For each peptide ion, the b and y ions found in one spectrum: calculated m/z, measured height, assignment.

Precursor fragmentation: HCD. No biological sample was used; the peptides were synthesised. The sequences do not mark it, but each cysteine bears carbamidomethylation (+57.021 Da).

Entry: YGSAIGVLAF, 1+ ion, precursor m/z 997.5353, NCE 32
166.086 110 y1
221.092 220 b2
237.123 263 y2
308.124 560 b3
350.207 165 y3
379.161 999 b4
492.245 527 b5
506.297 33 y5
549.267 626 b6
619.381 55 y6
648.335 823 b7
761.419 241 b8
832.456 88 b9

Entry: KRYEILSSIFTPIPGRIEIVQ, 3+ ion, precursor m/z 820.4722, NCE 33
147.076 999 y1
246.145 120 y2
285.203 20 b2
402.242 20 b6 2+
445.758 20 b7 2+
456.269 80 y8 2+
489.274 90 b8 2+
545.816 40 b9 2+
561.338 20 y10 2+
577.309 40 b4
619.351 50 b10 2+
669.874 50 b11 2+
690.393 60 b5
718.401 30 b12 2+
803.477 50 b6
814.478 40 y7
890.509 20 b7
911.531 639 y8
977.541 90 b8
1024.615 40 y9
1051.094 50 b18 2+
1090.625 90 b9
1107.636 40 b19 2+
1121.668 450 y10
1157.170 30 b20 2+
1222.715 70 y11
1237.694 40 b10
1338.742 30 b11
1369.784 20 y12

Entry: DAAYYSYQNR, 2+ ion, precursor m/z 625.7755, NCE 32
175.119 60 y1
187.071 759 b2
258.108 739 b3
289.162 60 y2
415.693 30 y6 2+
417.220 90 y3
421.172 90 b4
497.225 20 y7 2+
580.284 180 y4
584.235 10 b5
667.316 739 y5
830.379 999 y6
993.442 420 y7
1064.480 130 y8

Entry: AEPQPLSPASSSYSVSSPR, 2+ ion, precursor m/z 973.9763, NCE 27
201.087 20 b2
272.172 20 y2
298.140 10 b3
359.204 20 y3
426.198 60 b4
446.236 30 y4
612.796 20 y12 2+
632.336 20 y6
636.335 30 b6
656.312 40 y13 2+
723.367 90 b7
761.381 490 y15 2+
825.410 20 y16 2+
873.936 999 y17 2+
882.432 20 y8
969.464 20 y9
1056.496 20 y10
1127.533 10 y11
1224.585 420 y12
1311.618 170 y13
1424.702 20 y14
1521.754 450 y15
1649.813 10 y16

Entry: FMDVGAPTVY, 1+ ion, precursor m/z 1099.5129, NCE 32
182.081 60 y1
279.116 80 b2
281.150 330 y2
382.197 60 y3
394.143 410 b3
479.250 999 y4
493.212 40 b4
550.233 30 b5
550.287 30 y5
621.270 170 b6
819.371 20 b8

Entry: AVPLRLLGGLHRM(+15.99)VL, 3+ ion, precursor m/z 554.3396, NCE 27
132.102 11 y1
171.113 136 b2
336.187 23 y5 2+
534.307 11 y4
671.366 23 y5
697.427 11 y12 2+
745.953 999 y13 2+

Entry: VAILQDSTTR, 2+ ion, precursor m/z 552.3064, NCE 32
171.113 460 b2
175.119 90 y1
276.167 30 y2
284.197 470 b3
354.170 60 y6 2+
377.214 40 y3
397.281 60 b4
410.712 110 y7 2+
464.246 250 y4
467.254 100 y8 2+
502.772 20 y9 2+
579.273 490 y5
640.366 10 b6
707.332 999 y6
820.416 959 y7
933.500 340 y8
1004.537 130 y9

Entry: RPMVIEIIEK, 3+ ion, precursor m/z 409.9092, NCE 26
147.113 170 y1
254.161 170 b2
276.155 250 y2
385.202 420 b3
389.239 280 y3
484.270 999 b4
502.324 350 y4
597.354 170 b5
631.366 460 y5
726.397 190 b6
744.450 230 y6